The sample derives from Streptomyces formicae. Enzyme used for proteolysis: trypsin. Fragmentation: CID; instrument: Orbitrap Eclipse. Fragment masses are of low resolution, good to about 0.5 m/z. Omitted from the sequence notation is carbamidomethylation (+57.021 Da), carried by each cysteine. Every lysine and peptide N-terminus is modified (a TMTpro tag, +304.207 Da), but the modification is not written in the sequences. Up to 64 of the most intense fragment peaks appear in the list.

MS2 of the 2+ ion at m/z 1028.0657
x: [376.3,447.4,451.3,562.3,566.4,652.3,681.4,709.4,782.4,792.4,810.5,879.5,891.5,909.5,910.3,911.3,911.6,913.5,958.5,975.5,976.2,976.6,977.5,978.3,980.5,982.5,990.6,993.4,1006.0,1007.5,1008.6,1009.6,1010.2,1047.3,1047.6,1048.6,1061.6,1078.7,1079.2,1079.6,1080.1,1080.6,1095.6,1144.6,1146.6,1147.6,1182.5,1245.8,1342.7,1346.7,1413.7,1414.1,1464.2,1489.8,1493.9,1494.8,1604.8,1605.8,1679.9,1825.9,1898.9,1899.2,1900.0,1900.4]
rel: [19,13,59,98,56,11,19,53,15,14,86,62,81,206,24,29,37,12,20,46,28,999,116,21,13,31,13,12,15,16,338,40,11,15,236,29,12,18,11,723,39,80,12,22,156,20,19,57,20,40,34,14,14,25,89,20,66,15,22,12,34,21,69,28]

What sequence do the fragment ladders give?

For precursor m/z 1028.0657 and charge 2+: neutral mass 2054.117 Da.

The y series goes from the C-terminus, and its starting value is water plus a proton (19.018):
y1 451.3: +432.3 = K(+304.21)
y2 566.4: +115.1 = D
y? 879.5: +313.1 = residues not identified by this step
y? 976.6: +97.1 = P
y? 1047.6: +71.0 = A
y? 1146.6: +99.0 = V
y? 1346.7: +200.1 = a gap (could be A + E, or L/I + S, or T + V, in either order)
y? 1493.9: +147.2 = F
y? 1679.9: +186.0 = a gap (could be W, or A + D, or E + G, or S + V, in either order)
Gap between the last y ion and the whole peptide (MH+): 375.2 = A with the terminal +304.21

b ions, from the N-terminus, starting at a proton (1.007):
b1 376.3: +375.3 = A with the terminal +304.21
b? 562.3: +186.0 = a gap (could be W, or A + D, or E + G, or S + V, in either order)
b? 709.4: +147.1 = F
b? 810.5: +101.1 = T
b? 909.5: +99.0 = V
b? 1008.6: +99.1 = V
b? 1079.6: +71.0 = A
b? 1489.8: +410.2 = residues not identified by this step
b? 1604.8: +115.0 = D
Taking water and the last b ion from MH+ leaves 432.3 = K(+304.21)

Sequence with mass gaps: A[186.0]FTVVAP[313.1]DK.

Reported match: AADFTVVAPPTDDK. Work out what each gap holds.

186.0: AD, 186.064 by calculation
313.1: PTD, 313.127 by calculation
Calculated mass 2054.118 Da; observed 2054.117 Da.

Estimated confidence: confident
Fragment annotation:
b1: 376.3
y1: 451.3
b3: 562.3
y2: 566.4
b4: 709.4
b5: 810.5
y5: 879.5
b6-H2O: 891.5
b6: 909.5
y6-H2O: 958.5
y6: 976.6
y6 M+1: 977.5
b7-H2O: 990.6
b7: 1008.6
b7 M+1: 1009.6
y7: 1047.6
y7 M+1: 1048.6
b8-H2O: 1061.6
b8: 1079.6
y8: 1146.6
y8 M+1: 1147.6
y10: 1346.7
b12: 1489.8
y11: 1493.9
y11 M+1: 1494.8
b13: 1604.8
b13 M+1: 1605.8
y13: 1679.9